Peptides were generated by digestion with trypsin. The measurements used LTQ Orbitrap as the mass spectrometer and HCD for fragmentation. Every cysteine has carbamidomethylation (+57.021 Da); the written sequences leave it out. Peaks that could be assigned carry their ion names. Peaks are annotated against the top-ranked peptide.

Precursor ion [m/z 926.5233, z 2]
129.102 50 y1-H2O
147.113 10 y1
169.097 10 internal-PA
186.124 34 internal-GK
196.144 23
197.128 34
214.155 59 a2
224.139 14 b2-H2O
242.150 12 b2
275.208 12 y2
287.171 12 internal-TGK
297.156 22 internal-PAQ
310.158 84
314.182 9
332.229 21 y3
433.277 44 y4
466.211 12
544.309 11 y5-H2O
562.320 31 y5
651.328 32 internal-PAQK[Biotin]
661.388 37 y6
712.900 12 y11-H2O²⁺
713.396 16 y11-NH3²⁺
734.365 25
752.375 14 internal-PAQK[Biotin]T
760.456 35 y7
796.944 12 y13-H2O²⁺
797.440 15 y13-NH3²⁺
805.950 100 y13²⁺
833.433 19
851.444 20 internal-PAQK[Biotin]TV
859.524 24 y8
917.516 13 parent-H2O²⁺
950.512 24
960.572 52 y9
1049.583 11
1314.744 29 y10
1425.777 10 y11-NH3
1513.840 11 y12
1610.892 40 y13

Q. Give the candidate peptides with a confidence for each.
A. QLPAQK[Biotin]TVVVETGKK
Posterior probability: 0.90

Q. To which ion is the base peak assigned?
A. m/z 805.950 is y13²⁺: the last 13 residues (PAQKTVVVETGKK), charge 2+.

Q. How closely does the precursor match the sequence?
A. The theoretical m/z is 926.5217, which gives an error of +1.8 ppm.

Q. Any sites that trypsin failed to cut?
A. Number missed: 1, directly after K14.